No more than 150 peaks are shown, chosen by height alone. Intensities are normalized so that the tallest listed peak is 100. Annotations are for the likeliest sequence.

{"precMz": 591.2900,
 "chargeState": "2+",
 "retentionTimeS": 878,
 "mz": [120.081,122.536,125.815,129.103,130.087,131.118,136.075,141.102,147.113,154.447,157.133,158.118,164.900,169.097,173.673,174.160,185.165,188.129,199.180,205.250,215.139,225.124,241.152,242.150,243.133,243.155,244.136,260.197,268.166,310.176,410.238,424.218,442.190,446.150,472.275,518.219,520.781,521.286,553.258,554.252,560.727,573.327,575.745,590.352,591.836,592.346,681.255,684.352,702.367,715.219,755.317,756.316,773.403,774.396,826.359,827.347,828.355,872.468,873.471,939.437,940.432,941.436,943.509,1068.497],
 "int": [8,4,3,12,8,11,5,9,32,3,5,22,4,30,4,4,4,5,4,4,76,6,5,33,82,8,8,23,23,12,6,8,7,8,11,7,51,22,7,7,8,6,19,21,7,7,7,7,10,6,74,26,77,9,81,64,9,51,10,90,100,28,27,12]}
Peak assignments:
129.103 → y1-H2O
130.087 → y1-NH3
136.075 → Imm-Y
147.113 → y1
215.139 → a2
225.124 → b2-H2O
243.133 → b2
244.136 → b2+i
310.176 → y2
424.218 → y3
446.150 → internal-SDEN
553.258 → y4
755.317 → y6
756.316 → y6+i
826.359 → y7
939.437 → y8
940.432 → y8+i
941.436 → y8+2i
1068.497 → y9
Interpretation: LQ(deam)IASDENYK
Reliability: 98%
Molecular formula: C51H80N12O20
Explained intensity: 50%
Backbone bonds with an ion: 8 of 9
Protein match: Spectrin alpha chain, non-erythrocytic 1 (SPTAN1, Q13813)
Location: 64-73
Organism: Homo sapiens
Measured neutral mass: 1180.565 Da
Residues the ladder does not order: S5-D6

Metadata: The sample was sourced from Homo sapiens. Sample details: run type: fraction series; strain: HEK293; material: cells; fraction: 08. Proteolytic enzyme: trypsin. Fragmentation was carried out by HCD.